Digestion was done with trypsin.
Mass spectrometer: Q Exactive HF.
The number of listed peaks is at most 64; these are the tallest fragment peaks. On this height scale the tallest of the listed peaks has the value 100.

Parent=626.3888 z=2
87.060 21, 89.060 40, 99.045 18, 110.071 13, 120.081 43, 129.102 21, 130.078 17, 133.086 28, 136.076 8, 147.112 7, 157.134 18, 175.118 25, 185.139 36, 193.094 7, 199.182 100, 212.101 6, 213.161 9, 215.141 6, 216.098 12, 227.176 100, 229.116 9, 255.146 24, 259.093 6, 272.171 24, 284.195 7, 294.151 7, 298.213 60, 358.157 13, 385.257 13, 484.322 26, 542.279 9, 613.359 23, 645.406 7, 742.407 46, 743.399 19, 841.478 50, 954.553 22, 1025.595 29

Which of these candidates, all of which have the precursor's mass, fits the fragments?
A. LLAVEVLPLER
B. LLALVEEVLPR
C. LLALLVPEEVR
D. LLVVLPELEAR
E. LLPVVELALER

B

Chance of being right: 0.99
Fragment assignments: 175.118 = y1, 199.182 = a2, 213.161 = int LV, 227.176 = b2, 229.116 = int VE, 255.146 = y2-NH3, 259.093 = int EE, 272.171 = y2, 284.195 = int ALV, 298.213 = b3, 358.157 = int VEE, 385.257 = y3, 484.322 = y4, 613.359 = y5, 742.407 = y6, 841.478 = y7, 954.553 = y8, 1025.595 = y9